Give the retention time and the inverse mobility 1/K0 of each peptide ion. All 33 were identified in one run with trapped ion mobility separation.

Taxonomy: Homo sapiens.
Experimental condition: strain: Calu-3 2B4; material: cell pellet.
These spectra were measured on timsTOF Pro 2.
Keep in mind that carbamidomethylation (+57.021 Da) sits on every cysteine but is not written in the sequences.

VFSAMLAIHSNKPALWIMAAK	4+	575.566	44.3	0.922
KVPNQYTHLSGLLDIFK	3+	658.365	43.8	0.926
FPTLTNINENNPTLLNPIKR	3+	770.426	42.9	1.037
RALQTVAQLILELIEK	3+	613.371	57.1	0.873
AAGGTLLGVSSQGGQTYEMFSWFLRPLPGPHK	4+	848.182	52.4	1.051
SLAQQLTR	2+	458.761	19.4	0.808
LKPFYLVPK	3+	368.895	31.9	0.755
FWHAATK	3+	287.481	11.3	0.693
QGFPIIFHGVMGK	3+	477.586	41.6	0.818
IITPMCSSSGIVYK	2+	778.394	35.4	1.046
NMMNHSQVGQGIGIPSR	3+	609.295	27.2	0.840
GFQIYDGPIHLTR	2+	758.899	38.8	1.077
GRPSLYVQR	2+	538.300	14.4	0.866
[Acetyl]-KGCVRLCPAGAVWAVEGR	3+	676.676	55.0	0.963
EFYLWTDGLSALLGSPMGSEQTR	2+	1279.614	57.0	1.345
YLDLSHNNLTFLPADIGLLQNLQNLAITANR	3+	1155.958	57.5	1.128
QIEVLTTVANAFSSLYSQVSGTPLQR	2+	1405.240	58.2	1.419
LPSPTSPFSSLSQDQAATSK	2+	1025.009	38.7	1.186
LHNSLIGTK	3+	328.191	13.2	0.693
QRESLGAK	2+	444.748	9.1	0.802
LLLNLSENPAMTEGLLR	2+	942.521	49.5	1.157
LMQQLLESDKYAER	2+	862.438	31.9	1.122
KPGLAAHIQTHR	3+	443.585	9.6	0.812
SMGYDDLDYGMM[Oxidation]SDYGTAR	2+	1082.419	38.9	1.203
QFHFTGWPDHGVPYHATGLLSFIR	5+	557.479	46.0	0.898
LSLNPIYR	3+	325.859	12.2	0.663
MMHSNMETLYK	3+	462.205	21.4	0.768
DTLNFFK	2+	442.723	38.1	0.785
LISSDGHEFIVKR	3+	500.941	22.6	0.804
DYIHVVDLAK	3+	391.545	34.8	0.787
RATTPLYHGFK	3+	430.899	15.3	0.771
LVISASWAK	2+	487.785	33.8	0.833
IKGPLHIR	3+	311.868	12.9	0.702